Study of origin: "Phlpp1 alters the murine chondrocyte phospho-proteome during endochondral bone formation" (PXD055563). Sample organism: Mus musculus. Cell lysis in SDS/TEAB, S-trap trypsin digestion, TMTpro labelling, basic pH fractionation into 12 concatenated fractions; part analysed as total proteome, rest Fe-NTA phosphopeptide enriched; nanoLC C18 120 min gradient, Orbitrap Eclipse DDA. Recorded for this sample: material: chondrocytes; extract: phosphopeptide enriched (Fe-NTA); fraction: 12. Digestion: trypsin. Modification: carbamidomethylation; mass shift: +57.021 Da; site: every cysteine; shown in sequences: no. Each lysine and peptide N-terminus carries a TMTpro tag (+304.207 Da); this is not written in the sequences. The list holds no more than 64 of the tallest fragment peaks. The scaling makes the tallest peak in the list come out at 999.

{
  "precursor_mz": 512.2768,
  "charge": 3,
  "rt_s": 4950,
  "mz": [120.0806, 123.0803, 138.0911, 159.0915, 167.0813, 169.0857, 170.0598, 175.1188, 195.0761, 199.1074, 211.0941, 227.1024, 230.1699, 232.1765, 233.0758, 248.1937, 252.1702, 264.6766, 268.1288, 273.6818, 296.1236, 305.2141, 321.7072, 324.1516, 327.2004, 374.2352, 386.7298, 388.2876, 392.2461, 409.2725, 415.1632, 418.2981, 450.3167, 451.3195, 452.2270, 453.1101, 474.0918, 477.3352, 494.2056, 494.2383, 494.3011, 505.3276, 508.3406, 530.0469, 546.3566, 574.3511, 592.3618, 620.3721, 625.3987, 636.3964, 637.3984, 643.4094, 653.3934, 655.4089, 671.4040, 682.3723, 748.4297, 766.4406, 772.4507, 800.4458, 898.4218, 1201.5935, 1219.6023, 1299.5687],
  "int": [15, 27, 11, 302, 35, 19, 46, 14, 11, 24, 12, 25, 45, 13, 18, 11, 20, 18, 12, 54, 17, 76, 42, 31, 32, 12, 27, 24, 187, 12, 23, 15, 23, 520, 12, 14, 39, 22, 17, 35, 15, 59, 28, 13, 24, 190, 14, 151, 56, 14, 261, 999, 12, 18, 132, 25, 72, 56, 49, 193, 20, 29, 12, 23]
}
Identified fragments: 159.0915 imm W; 199.1074 internal PE-CO; 227.1024 internal PE; 305.2141 intact tag; 392.2461 b1; 451.3195 y1; 477.3352 a2; 505.3276 b2; 574.3511 b3-H3PO4; 620.3721 y2-NH3; 637.3984 y2; 671.4040 b4-H3PO4; 748.4297 y3-H2O; 766.4406 y3; 800.4458 b5-H3PO4; 898.4218 b5
Candidates: {"SIS(+79.97)PEWK": "99%"}
PTMs: phosphorylation on S3 | Elemental formula: C55[13C]14H110N11[15N]4O21P | Calculated mass: 1533.8089 Da | Matched intensity: 52% | Bond coverage: 5 of 6 | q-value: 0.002 | Protein match: Unconventional myosin-Ic (Myo1c, Q9WTI7) | Residues: 862-868 | Neutral mass: 1533.809 Da